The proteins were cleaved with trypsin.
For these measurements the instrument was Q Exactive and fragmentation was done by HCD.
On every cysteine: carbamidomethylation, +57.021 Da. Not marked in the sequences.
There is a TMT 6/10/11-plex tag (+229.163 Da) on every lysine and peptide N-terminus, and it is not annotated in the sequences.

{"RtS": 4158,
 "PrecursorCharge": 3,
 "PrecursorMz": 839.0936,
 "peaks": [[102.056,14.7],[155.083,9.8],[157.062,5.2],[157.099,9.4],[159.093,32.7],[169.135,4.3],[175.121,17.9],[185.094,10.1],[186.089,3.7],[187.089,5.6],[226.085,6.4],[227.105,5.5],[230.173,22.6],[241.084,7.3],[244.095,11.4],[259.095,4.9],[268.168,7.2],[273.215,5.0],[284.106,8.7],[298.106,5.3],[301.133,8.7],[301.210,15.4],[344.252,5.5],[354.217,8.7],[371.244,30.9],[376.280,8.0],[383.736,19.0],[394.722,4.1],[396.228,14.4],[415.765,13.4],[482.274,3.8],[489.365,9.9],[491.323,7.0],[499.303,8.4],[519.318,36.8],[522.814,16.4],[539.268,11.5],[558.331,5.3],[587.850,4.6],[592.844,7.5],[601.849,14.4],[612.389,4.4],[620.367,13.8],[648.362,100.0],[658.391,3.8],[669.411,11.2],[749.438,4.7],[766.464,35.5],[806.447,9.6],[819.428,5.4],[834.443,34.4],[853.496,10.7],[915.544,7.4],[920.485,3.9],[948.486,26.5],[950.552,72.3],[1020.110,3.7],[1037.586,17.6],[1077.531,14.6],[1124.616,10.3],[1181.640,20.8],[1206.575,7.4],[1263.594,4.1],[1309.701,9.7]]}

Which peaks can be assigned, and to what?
{"175.121": "y_1 +R", "371.244": "y_3 +PV", "499.303": "y_4 +Q", "612.389": "y_5 +L", "669.411": "y_6 +G", "766.464": "y_7 +P", "383.736": "y_7^2+", "853.496": "y_8 +S", "950.552": "y_9 +P", "1037.586": "y_10 +S", "1124.616": "y_11 +S", "1181.640": "y_12 +G", "1309.701": "y_14 +GA", "301.210": "b_1 +A", "519.318": "b_3 +AF", "648.362": "b_4 +E", "834.443": "b_5 +W", "948.486": "b_6 +N", "1077.531": "b_7 +E", "1206.575": "b_8 +E", "1263.594": "b_9 +G", "354.217": "y_3-NH3", "482.274": "y_4-NH3", "749.438": "y_7-NH3", "273.215": "a_1", "344.252": "a_2", "491.323": "a_3", "620.367": "a_4", "806.447": "a_5", "920.485": "a_6", "155.083": "int. PG", "157.099": "int. SP-CO", "185.094": "int. SP", "186.089": "int. GAG", "226.085": "int. NE-H2O", "241.084": "int. EE-H2O", "244.095": "int. NE", "259.095": "int. EE", "268.168": "int. PGL", "301.133": "int. WN", "396.228": "int. PGLQ", "102.056": "immonium E", "159.093": "immonium W", "230.173": "intact tag"}

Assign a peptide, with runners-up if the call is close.
AAFEWNEEGAGSSPSPGLQPVR
ID confidence: 0.99

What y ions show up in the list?
y1, y3, y4, y5, y6, y7, y8, y9, y10, y11, y12 and y14.

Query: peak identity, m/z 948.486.
For m/z 948.486, the assignment is b_6: the first 6 residues (AAFEWN), charge 1+.

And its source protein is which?
Pigment epithelium-derived factor (Serpinf1, P97298, Mus musculus), residues 359 to 380.